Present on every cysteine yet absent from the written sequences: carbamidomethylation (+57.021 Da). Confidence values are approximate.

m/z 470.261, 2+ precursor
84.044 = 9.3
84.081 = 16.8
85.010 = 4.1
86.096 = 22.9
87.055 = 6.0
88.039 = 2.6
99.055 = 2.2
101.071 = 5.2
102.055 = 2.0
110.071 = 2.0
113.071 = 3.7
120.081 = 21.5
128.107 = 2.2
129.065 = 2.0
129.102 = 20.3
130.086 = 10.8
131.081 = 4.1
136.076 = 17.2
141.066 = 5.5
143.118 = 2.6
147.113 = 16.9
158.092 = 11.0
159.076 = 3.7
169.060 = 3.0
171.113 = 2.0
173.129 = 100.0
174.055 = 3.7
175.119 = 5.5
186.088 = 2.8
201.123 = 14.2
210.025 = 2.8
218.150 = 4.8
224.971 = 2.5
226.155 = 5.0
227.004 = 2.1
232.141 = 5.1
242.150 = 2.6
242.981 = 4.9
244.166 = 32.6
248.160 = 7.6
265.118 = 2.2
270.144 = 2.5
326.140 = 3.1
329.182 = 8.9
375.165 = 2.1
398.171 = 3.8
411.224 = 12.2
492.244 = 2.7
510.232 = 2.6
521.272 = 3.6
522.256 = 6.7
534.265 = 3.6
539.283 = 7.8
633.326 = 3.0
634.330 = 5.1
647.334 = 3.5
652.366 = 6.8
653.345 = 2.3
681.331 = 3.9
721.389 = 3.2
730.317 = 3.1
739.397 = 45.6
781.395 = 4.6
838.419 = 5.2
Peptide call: SLSLQYTK
How sure: 99%
Explained intensity: 64%
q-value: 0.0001
Neutral mass: 938.507 Da
Residues whose order the peaks leave open: S1-L2
Fragment matches: 84.044 [Imm-Q-NH3], 84.081 [Imm-K-NH3], 86.096 [Imm-L/I], 101.071 [Imm-Q], 129.102 [y1-H2O], 130.086 [y1-NH3], 136.076 [Imm-Y], 147.113 [y1], 173.129 [a2], 201.123 [b2], 242.150 [int(LQ)], 248.160 [y2], 265.118 [int(YT)], 270.144 [y4^2], 329.182 [int(SLQ)], 411.224 [y3], 492.244 [int(SLQY)], 521.272 [y4-H2O], 522.256 [y4-NH3], 539.283 [y4], 652.366 [y5], 721.389 [y6-H2O], 739.397 [y6]

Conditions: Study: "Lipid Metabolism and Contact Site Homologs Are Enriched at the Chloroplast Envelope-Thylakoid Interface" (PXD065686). The analysed material came from Lathyrus oleraceus. Sample details: material: chloroplast membrane fraction; extract: sucrose gradient membrane fraction, in-gel tryptic digest. Digestion was done with trypsin. The instrument was Orbitrap Eclipse.